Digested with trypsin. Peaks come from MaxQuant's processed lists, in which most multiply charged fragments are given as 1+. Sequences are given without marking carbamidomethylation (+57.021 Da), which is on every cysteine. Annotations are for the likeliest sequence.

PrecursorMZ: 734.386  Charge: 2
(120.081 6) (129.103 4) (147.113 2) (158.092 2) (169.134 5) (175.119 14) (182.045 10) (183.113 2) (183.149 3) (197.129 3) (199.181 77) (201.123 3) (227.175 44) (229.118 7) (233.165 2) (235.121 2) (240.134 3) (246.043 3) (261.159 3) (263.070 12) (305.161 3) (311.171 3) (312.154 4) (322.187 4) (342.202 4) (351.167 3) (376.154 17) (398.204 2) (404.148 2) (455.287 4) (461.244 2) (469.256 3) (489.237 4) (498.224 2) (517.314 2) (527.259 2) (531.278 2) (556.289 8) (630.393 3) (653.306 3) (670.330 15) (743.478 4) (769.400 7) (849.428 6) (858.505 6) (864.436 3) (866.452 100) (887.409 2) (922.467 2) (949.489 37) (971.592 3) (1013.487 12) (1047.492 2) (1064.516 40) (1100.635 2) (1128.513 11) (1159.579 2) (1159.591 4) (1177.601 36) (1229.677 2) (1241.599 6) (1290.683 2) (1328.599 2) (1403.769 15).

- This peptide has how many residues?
  Its length is 12 residues.

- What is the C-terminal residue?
  The residue is arginine (R).

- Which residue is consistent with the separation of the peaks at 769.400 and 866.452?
  Measured gap 97.052 versus residue mass 97.053: a match to proline (P).

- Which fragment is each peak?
  175.119 → y1 +R
322.187 → y2 +F
469.256 → y3 +F
556.289 → y4 +S
670.330 → y5 +N
769.400 → y6 +V
866.452 → y7 +P
1013.487 → y8 +M(ox)
1128.513 → y9 +D
1241.599 → y10 +I
227.175 → b2 +LI
455.287 → b4 +ID
158.092 → y1-NH3
305.161 → y2-NH3
653.306 → y5-NH3
849.428 → y7-NH3
949.489 → y8-CH4SO
1064.516 → y9-CH4SO
1177.601 → y10-CH4SO
1290.683 → y11-CH4SO
199.181 → a2
169.134 → internal-PV-CO
197.129 → internal-PV
201.123 → internal-ID-CO
229.118 → internal-ID
263.070 → internal-DM(ox)
311.171 → internal-PVN
342.202 → internal-IID
376.154 → internal-IDM(ox)
398.204 → internal-PVNS
489.237 → internal-IIDM(ox)
120.081 → imm(F)

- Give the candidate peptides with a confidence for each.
  LIIDM(ox)PVNSFFR
Estimated probability: 99%